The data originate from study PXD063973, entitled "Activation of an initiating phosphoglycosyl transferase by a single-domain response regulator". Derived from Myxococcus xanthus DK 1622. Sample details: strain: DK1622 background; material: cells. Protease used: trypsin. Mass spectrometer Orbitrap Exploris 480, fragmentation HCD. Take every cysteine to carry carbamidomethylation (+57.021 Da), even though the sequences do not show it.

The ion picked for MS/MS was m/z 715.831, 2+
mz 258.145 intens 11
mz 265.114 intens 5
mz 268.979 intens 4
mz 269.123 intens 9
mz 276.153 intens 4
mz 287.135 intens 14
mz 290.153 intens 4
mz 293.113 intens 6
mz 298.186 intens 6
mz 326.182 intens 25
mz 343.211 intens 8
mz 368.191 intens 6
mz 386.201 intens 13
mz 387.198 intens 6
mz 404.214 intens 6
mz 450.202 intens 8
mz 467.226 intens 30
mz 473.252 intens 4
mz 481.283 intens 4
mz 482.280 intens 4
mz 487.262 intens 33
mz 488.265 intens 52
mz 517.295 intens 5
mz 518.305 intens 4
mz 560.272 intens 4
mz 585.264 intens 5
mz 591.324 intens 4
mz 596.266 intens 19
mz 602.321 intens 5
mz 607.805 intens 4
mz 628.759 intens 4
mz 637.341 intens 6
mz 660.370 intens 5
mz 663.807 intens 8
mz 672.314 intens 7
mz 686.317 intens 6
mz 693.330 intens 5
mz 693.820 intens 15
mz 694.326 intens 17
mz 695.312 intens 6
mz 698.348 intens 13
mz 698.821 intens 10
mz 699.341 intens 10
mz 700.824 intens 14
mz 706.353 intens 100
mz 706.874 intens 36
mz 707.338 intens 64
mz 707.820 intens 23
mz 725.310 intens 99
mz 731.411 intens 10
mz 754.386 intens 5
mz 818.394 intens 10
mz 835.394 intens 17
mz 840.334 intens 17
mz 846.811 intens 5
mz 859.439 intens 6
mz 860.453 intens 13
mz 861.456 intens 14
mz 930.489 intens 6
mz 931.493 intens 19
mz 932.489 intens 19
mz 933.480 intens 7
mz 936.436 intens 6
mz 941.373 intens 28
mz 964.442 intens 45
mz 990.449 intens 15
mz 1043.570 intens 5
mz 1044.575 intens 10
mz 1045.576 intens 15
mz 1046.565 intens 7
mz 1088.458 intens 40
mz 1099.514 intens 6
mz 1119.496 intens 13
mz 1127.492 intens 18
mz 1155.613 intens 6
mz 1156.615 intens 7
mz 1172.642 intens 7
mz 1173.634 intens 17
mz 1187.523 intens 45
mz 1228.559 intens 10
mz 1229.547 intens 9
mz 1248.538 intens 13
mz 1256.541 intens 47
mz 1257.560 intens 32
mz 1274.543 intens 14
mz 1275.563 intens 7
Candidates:
1) SRVFTDEEYER 0.99
Molecular formula: C61H91N17O23
Calculated monoisotopic mass: 1429.6474 Da
Intensity explained: 45%
Cleavages seen: 10 of 10
Observed mass: 1429.647 Da
Order not shown by the fragments: none
Peak assignments: 467.226 -> y3, 596.266 -> y4, 725.310 -> y5, 840.334 -> y6, 941.373 -> y7, 1088.458 -> y8, 1187.523 -> y9, 672.314 -> y10^2, 343.211 -> b3, 591.324 -> b5, 706.353 -> b6, 835.394 -> b7, 964.442 -> b8, 1127.492 -> b9, 1256.541 -> b10, 287.135 -> y2-NH3, 450.202 -> y3-NH3, 585.264 -> y9-H2O^2, 663.807 -> y10-NH3^2, 326.182 -> b3-NH3, 473.252 -> b4-NH3, 936.436 -> a8, 293.113 -> internal-EY
Another precursor seems to contribute: EKQLAEAAAIQEK [z=2] - 258.145 -> b2, 276.153 -> y2, 386.201 -> b3, 404.214 -> y3, 517.295 -> y4, 930.489 -> y9, 1043.570 -> y10